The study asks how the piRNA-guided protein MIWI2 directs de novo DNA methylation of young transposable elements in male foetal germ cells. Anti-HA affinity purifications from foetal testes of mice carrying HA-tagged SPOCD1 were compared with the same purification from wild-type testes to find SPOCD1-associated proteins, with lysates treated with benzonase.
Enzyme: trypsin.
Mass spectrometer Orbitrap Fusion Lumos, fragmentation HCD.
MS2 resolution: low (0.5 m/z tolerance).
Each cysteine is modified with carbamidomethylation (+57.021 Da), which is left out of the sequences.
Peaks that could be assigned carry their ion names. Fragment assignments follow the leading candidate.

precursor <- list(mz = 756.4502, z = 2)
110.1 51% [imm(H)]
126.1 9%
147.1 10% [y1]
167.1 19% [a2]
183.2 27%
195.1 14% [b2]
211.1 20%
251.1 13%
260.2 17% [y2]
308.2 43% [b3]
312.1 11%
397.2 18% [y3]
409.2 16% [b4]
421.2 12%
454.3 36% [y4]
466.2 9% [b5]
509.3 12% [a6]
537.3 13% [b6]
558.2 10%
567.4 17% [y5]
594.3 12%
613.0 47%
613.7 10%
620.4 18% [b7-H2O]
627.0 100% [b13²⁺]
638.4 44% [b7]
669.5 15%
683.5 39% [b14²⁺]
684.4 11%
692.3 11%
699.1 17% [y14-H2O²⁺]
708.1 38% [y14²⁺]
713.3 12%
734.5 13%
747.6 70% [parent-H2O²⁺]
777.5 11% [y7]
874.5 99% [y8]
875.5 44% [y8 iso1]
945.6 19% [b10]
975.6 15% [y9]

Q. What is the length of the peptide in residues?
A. Its length is 15 residues.

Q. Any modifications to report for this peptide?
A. No.

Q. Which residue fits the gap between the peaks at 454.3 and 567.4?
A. gap=113.1; residue=leucine or isoleucine (L/I); residue mass=113.1

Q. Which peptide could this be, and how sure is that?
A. PPLTGATPPLIGHLK
Assignment confidence: high, 99%

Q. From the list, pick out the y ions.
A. y1, y2, y3, y4, y5, y7, y8, y9 and y14.

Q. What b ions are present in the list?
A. b2, b3, b4, b5, b6, b7, b10, b13 and b14.

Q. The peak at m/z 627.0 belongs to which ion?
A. At m/z 627.0 the ion is b13²⁺, which denotes the first 13 residues (PPLTGATPPLIGH), charge 2+.

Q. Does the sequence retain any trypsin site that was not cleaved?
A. The peptide contains none.